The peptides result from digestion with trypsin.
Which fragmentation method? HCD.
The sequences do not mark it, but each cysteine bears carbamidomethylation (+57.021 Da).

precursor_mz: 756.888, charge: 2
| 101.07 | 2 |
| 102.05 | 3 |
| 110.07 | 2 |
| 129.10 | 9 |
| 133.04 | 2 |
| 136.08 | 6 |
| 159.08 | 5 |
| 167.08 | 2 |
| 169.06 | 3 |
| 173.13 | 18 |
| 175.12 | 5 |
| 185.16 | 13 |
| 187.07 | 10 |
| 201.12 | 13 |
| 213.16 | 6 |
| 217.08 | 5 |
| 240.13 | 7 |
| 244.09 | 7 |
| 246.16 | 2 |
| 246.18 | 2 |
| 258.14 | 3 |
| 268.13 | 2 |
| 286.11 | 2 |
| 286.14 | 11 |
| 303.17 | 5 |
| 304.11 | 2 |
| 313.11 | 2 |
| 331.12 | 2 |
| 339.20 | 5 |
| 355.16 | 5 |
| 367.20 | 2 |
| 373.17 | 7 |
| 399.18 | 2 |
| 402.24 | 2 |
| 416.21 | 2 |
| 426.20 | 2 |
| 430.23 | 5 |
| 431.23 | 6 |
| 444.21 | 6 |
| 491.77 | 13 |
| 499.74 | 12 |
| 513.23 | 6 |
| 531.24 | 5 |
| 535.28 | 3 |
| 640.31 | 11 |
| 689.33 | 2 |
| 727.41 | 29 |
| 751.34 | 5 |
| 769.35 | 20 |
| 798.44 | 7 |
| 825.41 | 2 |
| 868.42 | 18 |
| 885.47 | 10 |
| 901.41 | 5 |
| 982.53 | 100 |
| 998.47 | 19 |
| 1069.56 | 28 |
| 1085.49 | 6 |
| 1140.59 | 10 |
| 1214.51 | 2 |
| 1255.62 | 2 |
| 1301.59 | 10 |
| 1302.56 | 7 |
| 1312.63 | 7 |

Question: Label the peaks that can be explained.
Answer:
175.12 → y1 +R
246.16 → y2 +A
303.17 → y3 +G
402.24 → y4 +V
727.41 → y7 +PEV
798.44 → y8 +A
885.47 → y9 +S
982.53 → y10 +P
491.77 → y10++
1069.56 → y11 +S
535.28 → y11++
1140.59 → y12 +A
1255.62 → y13 +D
201.12 → b2 +SL
258.14 → b3 +G
373.17 → b4 +D
444.21 → b5 +A
531.24 → b6 +S
240.13 → b3-H2O
355.16 → b4-H2O
426.20 → b5-H2O
513.23 → b6-H2O
173.13 → a2
416.21 → a5
159.08 → internal AS
187.07 → internal DA
244.09 → internal GDA
286.14 → internal LGD
331.12 → internal GDAS
102.05 → imm. E

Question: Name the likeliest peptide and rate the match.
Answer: SLGDASPSAPEVVGAR
ID confidence: 99%